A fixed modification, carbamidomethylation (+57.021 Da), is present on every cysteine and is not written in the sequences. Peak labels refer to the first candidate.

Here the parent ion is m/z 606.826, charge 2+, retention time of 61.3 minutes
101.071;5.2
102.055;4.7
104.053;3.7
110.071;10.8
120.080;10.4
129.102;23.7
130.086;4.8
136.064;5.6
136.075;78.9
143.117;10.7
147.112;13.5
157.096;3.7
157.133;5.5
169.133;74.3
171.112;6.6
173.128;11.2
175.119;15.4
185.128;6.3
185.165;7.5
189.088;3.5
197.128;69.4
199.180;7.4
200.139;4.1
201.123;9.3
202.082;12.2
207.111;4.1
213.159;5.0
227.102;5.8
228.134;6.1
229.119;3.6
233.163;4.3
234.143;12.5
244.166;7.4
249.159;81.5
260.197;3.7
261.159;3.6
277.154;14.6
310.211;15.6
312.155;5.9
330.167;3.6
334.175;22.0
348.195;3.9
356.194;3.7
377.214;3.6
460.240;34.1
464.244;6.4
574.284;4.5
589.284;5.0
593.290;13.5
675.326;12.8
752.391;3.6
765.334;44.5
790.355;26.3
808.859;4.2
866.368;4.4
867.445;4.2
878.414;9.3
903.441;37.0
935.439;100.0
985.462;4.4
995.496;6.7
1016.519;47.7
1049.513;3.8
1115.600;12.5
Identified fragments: imm(E) at 102.055, y1-H2O at 129.102, y1-NH3 at 130.086, y1 at 147.112, a2 at 169.133, b2 at 197.128, y2 at 234.143, b3 at 310.211, int(IDT-H2O) at 312.155, int(IDT) at 330.167, y4 at 460.240, y5 at 574.284, y6 at 675.326, y7 at 790.355, y8 at 903.441, y9 at 1016.519, b10-NH3 at 1049.513, y10 at 1115.600
Candidate sequences:
  PVIIDTNPESK (prob. 99%)
Molecular formula: C53H89N13O19; Calculated monoisotopic mass: 1211.6398 Da; Backbone bonds with an ion: 9 of 10; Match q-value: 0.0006

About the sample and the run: The digest was prepared with trypsin. Tandem mass spectra were obtained by HCD.